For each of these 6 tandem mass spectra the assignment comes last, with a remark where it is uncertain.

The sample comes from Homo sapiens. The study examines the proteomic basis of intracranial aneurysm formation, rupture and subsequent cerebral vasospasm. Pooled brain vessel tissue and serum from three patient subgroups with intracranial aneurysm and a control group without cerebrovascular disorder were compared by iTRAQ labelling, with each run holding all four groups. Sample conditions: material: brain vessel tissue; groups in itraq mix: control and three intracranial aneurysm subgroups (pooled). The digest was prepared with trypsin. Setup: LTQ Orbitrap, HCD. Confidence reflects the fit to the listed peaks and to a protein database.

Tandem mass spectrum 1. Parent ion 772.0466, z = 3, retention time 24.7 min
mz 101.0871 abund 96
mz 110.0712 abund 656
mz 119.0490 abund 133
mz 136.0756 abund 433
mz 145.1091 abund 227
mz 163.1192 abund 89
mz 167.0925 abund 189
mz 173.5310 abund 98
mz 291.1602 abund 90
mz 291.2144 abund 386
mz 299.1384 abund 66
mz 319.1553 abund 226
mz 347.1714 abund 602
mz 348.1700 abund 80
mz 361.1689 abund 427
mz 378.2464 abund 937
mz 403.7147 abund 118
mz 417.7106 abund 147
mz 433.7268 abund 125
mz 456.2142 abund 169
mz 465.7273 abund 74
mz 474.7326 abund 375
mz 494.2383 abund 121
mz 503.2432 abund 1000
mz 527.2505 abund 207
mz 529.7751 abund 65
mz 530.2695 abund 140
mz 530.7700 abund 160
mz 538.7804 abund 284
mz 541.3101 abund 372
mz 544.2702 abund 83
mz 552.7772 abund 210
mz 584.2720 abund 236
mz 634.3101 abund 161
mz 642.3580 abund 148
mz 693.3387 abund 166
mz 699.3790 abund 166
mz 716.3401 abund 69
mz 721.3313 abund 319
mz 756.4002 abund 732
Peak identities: 291.2144 -> y1 | 378.2464 -> y2 | 541.3101 -> y3 | 642.3580 -> y4 | 699.3790 -> y5 | 756.4002 -> y6 | 319.1553 -> b1 | 456.2142 -> b2 | 527.2505 -> b3 | 584.2720 -> b4 | 721.3313 -> b5 | 361.1689 -> b5++ | 417.7106 -> b6++ | 474.7326 -> b7++ | 503.2432 -> b8++ | 552.7772 -> b9++ | 634.3101 -> b10++ | 433.7268 -> y7-H2O++ | 465.7273 -> b7-H2O++ | 494.2383 -> b8-H2O++ | 291.1602 -> a1 | 693.3387 -> a5 | 110.0712 -> immonium H | 136.0756 -> immonium Y | 145.1091 -> cleaved tag
Rank 1: (+144.10)-C(+71.04)HAGHLNGVYYQGGTYSK(+144.10) (prob. 0.90)
Modifications: an iTRAQ 4-plex tag on the N-terminus, propionamide on C1 and an iTRAQ 4-plex tag on K18; Elemental formula: C97[13C]6H152N28[15N]2O29S; Share of listed intensity explained: 78%

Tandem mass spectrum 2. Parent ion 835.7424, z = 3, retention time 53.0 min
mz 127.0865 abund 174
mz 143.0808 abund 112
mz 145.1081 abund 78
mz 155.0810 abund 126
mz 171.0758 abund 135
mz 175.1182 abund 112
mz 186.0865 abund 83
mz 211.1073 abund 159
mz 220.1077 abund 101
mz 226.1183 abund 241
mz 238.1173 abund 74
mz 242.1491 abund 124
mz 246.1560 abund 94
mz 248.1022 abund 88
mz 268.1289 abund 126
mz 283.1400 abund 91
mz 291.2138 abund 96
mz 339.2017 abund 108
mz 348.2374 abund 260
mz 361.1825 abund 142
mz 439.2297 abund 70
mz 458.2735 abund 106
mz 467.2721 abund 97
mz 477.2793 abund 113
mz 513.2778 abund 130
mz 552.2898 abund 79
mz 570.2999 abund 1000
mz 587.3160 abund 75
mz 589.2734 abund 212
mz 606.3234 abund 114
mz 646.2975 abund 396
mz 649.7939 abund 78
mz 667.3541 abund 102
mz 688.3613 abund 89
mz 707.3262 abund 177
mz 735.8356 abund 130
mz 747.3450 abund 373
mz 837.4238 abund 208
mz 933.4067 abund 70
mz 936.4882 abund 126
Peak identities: 175.1182 -> y1 | 361.1825 -> y3 | 589.2734 -> y5 | 646.2975 -> y6 | 747.3450 -> y7 | 933.4067 -> y9 | 707.3262 -> y14++ | 735.8356 -> y15++ | 246.1560 -> b1 | 513.2778 -> b4 | 570.2999 -> b5 | 667.3541 -> b6 | 837.4238 -> b8 | 936.4882 -> b9 | 649.7939 -> y13-H2O++ | 552.2898 -> b5-H2O | 127.0865 -> internal GP-CO | 143.0808 -> internal P(+15.99)G-CO | 155.0810 -> internal GP | 171.0758 -> internal P(+15.99)G | 186.0865 -> internal QG | 211.1073 -> internal PP(+15.99) | 226.1183 -> internal PQ | 268.1289 -> internal GPP(+15.99) | 283.1400 -> internal GPQ | 145.1081 -> cleaved tag
Rank 1: (+144.10)-TGPP(+15.99)GPP(+15.99)GVVGPQGPTGETGPMGER (prob. 0.70)

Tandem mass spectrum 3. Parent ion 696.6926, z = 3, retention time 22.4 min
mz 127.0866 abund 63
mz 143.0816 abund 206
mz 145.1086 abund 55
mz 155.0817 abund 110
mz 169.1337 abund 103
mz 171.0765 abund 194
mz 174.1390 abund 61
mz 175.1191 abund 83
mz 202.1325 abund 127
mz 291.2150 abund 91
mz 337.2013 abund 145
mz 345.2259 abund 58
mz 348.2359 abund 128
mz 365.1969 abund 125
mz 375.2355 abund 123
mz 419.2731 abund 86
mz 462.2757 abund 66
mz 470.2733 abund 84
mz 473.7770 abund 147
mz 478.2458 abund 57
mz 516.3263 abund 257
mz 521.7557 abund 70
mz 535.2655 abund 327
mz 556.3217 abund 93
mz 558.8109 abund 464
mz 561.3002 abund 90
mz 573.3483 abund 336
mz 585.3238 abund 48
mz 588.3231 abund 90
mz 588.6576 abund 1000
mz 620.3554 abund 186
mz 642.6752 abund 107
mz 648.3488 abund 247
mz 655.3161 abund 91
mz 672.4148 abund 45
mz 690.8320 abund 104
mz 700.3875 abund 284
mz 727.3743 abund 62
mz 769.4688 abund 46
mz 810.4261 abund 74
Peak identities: 175.1191 -> y1 | 202.1325 -> b1 | 174.1390 -> a1 | 145.1086 -> cleaved tag
Rank 1: (+144.10)-GDPGTVGPPGPVGERGAPGNR (prob. 0.55)

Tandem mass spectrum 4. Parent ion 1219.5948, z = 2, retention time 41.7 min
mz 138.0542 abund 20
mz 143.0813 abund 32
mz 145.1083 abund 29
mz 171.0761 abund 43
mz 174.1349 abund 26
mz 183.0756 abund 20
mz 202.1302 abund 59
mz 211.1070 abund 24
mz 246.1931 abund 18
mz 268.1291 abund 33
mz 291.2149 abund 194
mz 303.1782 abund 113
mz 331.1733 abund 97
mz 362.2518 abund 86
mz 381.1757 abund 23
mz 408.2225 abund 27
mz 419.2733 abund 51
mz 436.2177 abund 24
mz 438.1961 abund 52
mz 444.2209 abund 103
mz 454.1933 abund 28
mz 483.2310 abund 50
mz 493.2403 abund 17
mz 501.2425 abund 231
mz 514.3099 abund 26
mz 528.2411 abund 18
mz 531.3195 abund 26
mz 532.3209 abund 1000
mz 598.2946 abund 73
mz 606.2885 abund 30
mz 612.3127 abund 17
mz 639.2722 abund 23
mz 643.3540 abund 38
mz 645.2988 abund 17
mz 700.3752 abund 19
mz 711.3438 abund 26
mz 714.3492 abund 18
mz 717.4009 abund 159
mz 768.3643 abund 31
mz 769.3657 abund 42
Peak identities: 291.2149 -> y1 | 362.2518 -> y2 | 419.2733 -> y3 | 532.3209 -> y4 | 717.4009 -> y6 | 202.1302 -> b1 | 331.1733 -> b2 | 444.2209 -> b3 | 501.2425 -> b4 | 598.2946 -> b5 | 711.3438 -> b6 | 768.3643 -> b7 | 514.3099 -> y4-H2O | 643.3540 -> y5-NH3 | 700.3752 -> y6-NH3 | 714.3492 -> y14-H2O++ | 483.2310 -> b4-H2O | 174.1349 -> a1 | 303.1782 -> a2 | 143.0813 -> internal P(+15.99)G-CO | 171.0761 -> internal P(+15.99)G | 211.1070 -> internal PP(+15.99) | 268.1291 -> internal P(+15.99)GP | 381.1757 -> internal P(+15.99)GPP(+15.99) | 436.2177 -> internal PP(+15.99)GPA | 438.1961 -> internal P(+15.99)GPP(+15.99)G | 454.1933 -> internal PP(+15.99)GAD | 493.2403 -> internal PP(+15.99)GPAG | 145.1083 -> cleaved tag
Rank 1: (+144.10)-GEP(+15.99)GPP(+15.99)GPAGFAGPP(+15.99)GADGQP(+15.99)GAK(+144.10) (prob. 0.70)

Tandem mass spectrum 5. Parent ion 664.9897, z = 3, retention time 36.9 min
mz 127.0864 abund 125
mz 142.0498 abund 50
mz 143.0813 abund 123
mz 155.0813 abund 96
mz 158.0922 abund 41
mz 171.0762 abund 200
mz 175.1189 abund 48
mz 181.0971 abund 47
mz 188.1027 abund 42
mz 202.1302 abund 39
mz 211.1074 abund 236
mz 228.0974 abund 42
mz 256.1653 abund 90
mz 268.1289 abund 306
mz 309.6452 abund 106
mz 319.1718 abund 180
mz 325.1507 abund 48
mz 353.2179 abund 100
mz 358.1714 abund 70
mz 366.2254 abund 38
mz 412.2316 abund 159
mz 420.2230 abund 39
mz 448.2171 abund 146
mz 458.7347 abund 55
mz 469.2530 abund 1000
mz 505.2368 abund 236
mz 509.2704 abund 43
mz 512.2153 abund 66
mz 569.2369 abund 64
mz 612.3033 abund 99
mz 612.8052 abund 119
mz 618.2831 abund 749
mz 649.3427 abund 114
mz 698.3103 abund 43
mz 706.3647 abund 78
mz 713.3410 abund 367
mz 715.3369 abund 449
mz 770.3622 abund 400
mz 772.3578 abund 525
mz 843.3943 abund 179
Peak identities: 175.1189 -> y1 | 319.1718 -> y3 | 448.2171 -> y4 | 505.2368 -> y5 | 618.2831 -> y6 | 309.6452 -> y6++ | 715.3369 -> y7 | 358.1714 -> y7++ | 772.3578 -> y8 | 843.3943 -> y9 | 612.3033 -> y13++ | 202.1302 -> b1 | 412.2316 -> b3 | 469.2530 -> b4 | 713.3410 -> b6 | 770.3622 -> b7 | 158.0922 -> y1-NH3 | 698.3103 -> y7-NH3 | 127.0864 -> internal GP-CO | 143.0813 -> internal P(+15.99)G-CO | 155.0813 -> internal GP | 171.0762 -> internal P(+15.99)G | 211.1074 -> internal PP(+15.99) | 268.1289 -> internal PP(+15.99)G | 325.1507 -> internal GPP(+15.99)G | 509.2704 -> internal PP(+15.99)GLAG | 512.2153 -> internal PP(+15.99)GP(+15.99)M | 569.2369 -> internal PP(+15.99)GP(+15.99)MG | 612.8052 -> y13++ isotope
Rank 1: (+144.10)-GPP(+15.99)GP(+15.99)MGPP(+15.99)GLAGPP(+15.99)GESGR (prob. 0.40); (+144.10)-GPP(+15.99)GPM(+15.99)GPP(+15.99)GLAGPP(+15.99)GESGR (prob. 0.25)

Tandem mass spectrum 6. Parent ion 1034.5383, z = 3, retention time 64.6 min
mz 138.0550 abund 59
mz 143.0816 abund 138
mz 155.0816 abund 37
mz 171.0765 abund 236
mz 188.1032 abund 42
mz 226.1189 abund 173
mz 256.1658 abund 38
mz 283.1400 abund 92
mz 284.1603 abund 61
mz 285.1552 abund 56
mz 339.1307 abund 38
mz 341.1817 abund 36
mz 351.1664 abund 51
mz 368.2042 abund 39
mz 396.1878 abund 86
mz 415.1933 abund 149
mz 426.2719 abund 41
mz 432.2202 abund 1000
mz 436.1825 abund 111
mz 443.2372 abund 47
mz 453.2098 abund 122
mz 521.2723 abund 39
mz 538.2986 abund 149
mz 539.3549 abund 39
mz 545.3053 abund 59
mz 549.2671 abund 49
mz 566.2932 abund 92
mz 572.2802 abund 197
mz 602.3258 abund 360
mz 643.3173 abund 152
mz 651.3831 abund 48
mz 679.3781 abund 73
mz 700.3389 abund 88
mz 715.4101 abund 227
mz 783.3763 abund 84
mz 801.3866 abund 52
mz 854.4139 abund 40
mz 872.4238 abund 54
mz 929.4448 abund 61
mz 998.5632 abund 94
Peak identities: 432.2202 -> y4 | 545.3053 -> y5 | 602.3258 -> y6 | 715.4101 -> y7 | 998.5632 -> y10 | 443.2372 -> b4 | 572.2802 -> b5 | 643.3173 -> b6 | 700.3389 -> b7 | 801.3866 -> b8 | 872.4238 -> b9 | 929.4448 -> b10 | 415.1933 -> y4-NH3 | 368.2042 -> b3-H2O | 783.3763 -> b8-H2O | 854.4139 -> b9-H2O | 143.0816 -> internal P(+15.99)G-CO | 155.0816 -> internal GP | 171.0765 -> internal P(+15.99)G | 226.1189 -> internal PQ | 283.1400 -> internal GPQ | 284.1603 -> internal P(+15.99)GI | 341.1817 -> internal GLP(+15.99)G | 396.1878 -> internal P(+15.99)GPQ | 453.2098 -> internal P(+15.99)GPQG | 566.2932 -> internal P(+15.99)GPQGL
Rank 1: (+144.10)-GPSGEAGTAGPP(+15.99)GTP(+15.99)GPQGLLGAP(+15.99)GILGLP(+15.99)GSR (prob. 0.30)